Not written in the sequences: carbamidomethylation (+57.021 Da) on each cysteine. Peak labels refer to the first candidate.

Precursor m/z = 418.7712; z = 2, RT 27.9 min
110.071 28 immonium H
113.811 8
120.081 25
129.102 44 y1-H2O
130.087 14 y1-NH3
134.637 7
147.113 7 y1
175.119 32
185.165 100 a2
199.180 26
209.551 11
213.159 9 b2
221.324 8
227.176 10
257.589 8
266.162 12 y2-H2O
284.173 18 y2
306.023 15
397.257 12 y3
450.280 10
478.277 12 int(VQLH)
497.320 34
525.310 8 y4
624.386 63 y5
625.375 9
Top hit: VIVQLHK - near certain
Modified residues: none; Precursor mass error: -0.2 ppm; Matched intensity: 62%; Bond coverage: 5 of 6; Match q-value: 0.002; Protein match: Protein zer-1 homolog (ZER1, Q7Z7L7); Species: Homo sapiens; Residues whose order the peaks leave open: V1-I2

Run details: The sample comes from Homo sapiens. The peptides result from digestion with trypsin. The instrument used was Q Exactive HF.